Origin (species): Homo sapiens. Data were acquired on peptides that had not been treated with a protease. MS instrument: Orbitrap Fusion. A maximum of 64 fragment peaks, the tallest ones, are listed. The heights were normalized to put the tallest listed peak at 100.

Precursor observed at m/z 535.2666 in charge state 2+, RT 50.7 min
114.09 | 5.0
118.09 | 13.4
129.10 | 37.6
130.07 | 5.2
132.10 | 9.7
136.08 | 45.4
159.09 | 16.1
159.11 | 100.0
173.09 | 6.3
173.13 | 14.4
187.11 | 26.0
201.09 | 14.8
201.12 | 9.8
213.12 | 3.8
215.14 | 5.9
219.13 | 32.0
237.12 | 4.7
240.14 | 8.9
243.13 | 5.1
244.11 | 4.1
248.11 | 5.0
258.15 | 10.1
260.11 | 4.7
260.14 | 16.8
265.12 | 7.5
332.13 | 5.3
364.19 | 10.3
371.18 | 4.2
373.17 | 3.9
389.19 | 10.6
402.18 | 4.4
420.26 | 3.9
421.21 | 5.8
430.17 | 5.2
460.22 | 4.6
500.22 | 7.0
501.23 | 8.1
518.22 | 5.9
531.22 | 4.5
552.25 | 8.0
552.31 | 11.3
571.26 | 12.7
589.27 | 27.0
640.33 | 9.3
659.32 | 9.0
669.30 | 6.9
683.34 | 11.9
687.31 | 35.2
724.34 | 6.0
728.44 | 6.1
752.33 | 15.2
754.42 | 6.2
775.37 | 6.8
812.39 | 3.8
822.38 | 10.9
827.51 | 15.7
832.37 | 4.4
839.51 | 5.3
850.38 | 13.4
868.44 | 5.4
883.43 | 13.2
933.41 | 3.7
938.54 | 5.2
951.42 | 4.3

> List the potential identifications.
1. SVAEMKEYI	99%

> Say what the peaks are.
y_1-18 at 114.09, y_1 at 132.10, immonium Y at 136.08, a_2 at 159.11, b_2 at 187.11, b_3-18 at 240.14, b_3 at 258.15, int AEM at 332.13, int EMK-18 at 371.18, int EMK at 389.19, int KEY at 421.21, int AEMK at 460.22, b_5-18 at 500.22, b_5 at 518.22, int MKEY at 552.25, y_4 at 552.31, y_5 at 683.34, b_7 at 775.37, y_6 at 812.39, y_7 at 883.43
Likely interfering peptide: KEDAGWYTV, charge 2, m/z 534.75; its peaks: y_1 at 118.09, y_2 at 219.13, b_3 at 373.17, b_5 at 501.23, b_6 at 687.31, b_7 at 850.38, b_8 at 951.42